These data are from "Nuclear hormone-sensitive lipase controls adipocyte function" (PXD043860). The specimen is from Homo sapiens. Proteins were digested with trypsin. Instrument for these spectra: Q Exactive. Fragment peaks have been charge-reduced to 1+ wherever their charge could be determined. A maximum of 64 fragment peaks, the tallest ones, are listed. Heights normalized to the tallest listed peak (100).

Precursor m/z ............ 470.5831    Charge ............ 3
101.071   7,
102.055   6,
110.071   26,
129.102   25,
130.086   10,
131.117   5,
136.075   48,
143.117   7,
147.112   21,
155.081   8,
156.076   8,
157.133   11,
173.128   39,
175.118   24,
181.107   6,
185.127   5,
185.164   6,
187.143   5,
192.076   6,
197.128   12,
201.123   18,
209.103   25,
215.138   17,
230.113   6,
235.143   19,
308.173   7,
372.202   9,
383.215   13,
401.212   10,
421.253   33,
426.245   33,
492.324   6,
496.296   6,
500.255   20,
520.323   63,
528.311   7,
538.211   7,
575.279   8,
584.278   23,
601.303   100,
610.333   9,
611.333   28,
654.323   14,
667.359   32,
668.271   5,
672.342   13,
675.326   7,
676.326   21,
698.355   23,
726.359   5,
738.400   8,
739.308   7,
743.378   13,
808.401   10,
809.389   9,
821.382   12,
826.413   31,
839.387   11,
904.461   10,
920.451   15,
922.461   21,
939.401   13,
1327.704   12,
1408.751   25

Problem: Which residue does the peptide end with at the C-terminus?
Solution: N = asparagine.

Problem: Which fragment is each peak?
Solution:
m/z 110.071: immonium H
m/z 181.107: a2
m/z 209.103: b2
m/z 230.113: y2
m/z 308.173: b3
m/z 421.253: b4
m/z 500.255: y4
m/z 520.323: b5
m/z 584.278: y5-NH3
m/z 601.303: y5
m/z 654.323: y6-H2O
m/z 667.359: b6
m/z 672.342: y6
m/z 726.359: y7-NH3
m/z 738.400: b7
m/z 743.378: y7
m/z 826.413: y8-CH4SO

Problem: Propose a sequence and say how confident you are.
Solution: AHVIVM[Oxidation]AATNRPN, high, 99%

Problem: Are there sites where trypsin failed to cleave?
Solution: No missed cleavages.